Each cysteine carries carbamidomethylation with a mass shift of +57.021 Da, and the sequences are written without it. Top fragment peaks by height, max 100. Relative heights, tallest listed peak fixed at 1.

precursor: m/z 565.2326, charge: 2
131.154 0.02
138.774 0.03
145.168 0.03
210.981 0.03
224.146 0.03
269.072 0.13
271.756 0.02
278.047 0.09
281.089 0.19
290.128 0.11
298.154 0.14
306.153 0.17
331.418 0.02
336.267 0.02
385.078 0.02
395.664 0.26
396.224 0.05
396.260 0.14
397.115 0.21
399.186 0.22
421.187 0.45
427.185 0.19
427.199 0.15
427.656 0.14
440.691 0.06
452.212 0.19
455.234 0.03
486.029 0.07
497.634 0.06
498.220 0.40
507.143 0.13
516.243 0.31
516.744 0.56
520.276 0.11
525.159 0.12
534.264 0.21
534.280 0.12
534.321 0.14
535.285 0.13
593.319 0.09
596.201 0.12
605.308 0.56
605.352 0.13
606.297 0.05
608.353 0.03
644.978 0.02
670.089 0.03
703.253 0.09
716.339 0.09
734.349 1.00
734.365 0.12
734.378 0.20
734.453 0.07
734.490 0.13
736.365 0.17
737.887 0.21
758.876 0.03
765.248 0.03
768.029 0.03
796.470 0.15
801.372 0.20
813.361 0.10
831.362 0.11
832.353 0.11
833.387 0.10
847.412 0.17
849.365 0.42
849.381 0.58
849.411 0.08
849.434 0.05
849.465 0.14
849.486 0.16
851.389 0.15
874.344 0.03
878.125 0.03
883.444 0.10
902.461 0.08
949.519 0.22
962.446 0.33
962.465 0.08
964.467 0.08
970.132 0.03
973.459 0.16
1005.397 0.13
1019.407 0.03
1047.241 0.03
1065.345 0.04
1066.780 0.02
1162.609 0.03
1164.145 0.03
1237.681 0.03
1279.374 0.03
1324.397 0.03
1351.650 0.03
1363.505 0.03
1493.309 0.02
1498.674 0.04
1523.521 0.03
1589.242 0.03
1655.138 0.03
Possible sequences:
#1 S(ph)LDEAIDMR - 99%
Mods: phosphorylation on S1
Calculated monoisotopic mass: 1128.4522 Da
Error: -1.4 ppm
Intensity explained: 36%
Taxon: Homo sapiens
What each peak is: 734.349 y6, 849.381 y7, 605.308 y5, 421.187 y3, 498.220 b5-H3PO4, 516.243 p-H3PO4++, 534.264 y4, 281.089 b2, 427.185 b4-H3PO4, 507.143 b4-H2O, 525.159 b4, 596.201 b5, 832.353 y7-NH3, 831.362 y7-H2O, 716.339 y6-H2O, 962.465 y8

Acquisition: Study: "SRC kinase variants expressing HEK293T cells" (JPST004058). In terms of species, the sample is from Homo sapiens. Digestion enzyme: trypsin.